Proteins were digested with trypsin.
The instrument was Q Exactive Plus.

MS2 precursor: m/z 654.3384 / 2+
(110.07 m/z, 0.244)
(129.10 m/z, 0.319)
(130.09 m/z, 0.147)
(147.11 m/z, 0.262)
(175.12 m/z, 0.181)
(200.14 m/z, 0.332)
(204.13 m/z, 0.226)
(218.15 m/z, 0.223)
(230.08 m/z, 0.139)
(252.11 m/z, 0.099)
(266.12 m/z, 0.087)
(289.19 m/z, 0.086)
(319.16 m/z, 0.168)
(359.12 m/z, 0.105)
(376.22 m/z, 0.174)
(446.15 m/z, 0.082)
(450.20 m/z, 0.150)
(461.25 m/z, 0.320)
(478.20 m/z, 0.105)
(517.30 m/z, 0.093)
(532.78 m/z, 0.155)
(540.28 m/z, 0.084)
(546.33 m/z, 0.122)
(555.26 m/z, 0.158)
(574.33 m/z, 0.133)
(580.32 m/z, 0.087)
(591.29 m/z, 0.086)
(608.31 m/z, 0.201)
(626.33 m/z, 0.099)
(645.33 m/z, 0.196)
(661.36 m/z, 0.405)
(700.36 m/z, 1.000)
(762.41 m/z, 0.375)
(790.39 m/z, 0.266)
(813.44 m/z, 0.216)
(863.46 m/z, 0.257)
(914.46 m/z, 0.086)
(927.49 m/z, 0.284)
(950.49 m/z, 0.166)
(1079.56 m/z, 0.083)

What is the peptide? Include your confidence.
KDHNIPGELER (99%)

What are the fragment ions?
ion	m/z
imm. H	110.07
y1	175.12
b4-17	478.20
y9^2	532.78
a5	580.32
b5-17	591.29
b5	608.31
p-18^2	645.33
y6	700.36
y7	813.44
y8	927.49